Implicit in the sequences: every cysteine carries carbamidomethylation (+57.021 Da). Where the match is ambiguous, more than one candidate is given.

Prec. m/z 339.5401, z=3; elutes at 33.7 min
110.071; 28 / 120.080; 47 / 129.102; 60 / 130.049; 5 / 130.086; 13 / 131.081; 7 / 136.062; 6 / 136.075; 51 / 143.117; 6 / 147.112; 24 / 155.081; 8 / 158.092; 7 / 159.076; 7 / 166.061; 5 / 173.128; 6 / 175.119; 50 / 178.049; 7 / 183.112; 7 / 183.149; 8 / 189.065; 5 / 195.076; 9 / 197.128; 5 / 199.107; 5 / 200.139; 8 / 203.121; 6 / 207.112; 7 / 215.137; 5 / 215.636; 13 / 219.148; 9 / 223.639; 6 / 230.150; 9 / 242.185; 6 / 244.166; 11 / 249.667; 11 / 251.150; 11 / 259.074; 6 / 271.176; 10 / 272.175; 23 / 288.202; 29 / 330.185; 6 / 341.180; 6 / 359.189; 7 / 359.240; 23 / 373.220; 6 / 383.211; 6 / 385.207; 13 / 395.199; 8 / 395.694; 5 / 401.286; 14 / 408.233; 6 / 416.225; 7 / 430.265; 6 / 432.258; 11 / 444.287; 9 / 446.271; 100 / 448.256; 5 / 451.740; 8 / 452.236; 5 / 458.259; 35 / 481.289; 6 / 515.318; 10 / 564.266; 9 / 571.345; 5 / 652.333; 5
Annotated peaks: 158.092 y1-NH3, 175.119 y1, 223.639 y4^2+, 230.150 b2, 271.176 y2-NH3, 288.202 y2, 341.180 b3-H2O, 359.189 b3, 359.240 y3, 430.265 a4, 446.271 y4, 458.259 b4, 571.345 b5
Peptide call: TKEVISAIR
Confidence: secure
Formula: C44H81N13O14; Error: -4.0 ppm; Bonds covered: 7 of 8; From protein: Squalene synthase (Fdft1, G3H0L7); Protein positions: 359-367; Organism: Cricetulus griseus; Neutral mass: 1015.598 Da; Order not shown by the fragments: T1-K2

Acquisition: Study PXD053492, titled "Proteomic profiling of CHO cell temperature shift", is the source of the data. organism=Cricetulus griseus. The sample: strain: CHO-K1 (monoclonal antibody producing); material: cells; medium: SFM-II; treatment: temperature shift to 31 °C. Proteolysis was carried out with trypsin. Fragmentation by HCD; spectra measured on Orbitrap Eclipse.